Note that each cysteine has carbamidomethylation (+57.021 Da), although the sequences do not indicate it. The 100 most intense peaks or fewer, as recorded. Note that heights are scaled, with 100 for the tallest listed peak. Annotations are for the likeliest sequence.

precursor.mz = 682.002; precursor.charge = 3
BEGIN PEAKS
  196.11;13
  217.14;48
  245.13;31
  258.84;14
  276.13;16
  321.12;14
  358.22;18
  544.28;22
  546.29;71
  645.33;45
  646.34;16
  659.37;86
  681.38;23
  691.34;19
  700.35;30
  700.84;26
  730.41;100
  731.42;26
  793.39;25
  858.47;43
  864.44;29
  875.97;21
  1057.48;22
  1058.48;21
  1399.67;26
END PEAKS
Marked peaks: 217.14 a(2), 245.13 b(2), 358.22 b(3), 544.28 b(5), 546.29 y(4), 645.33 b(6), 659.37 y(5), 691.34 y(12)-H2O++, 700.35 y(12)++, 700.84 y(12)++ isotope, 730.41 y(6), 731.42 y(6) isotope, 858.47 y(7), 1057.48 b(10), 1058.48 b(10) isotope, 1399.67 y(12)
Assignment: MILADTPADEEQALEELR
Certainty: 99%
PTMs: none | Chemical formula: C86H142N22O33S | Protein match: Pyruvate, phosphate dikinase (ppdK, A0A0D8FS54) | Location: 578-595 | Organism: Ferrimicrobium acidiphilum

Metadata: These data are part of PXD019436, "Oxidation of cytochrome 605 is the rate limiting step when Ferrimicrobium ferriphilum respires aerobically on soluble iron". Organism(s): Ferrimicrobium acidiphilum DSM 19497. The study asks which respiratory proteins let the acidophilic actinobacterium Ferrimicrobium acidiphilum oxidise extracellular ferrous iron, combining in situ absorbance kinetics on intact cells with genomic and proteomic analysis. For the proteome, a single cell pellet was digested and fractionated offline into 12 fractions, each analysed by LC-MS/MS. The sample: strain: DSM 19497; material: cells. The peptides come from proteins digested with trypsin. The instrument in this experiment was Orbitrap Fusion; ions were fragmented by HCD.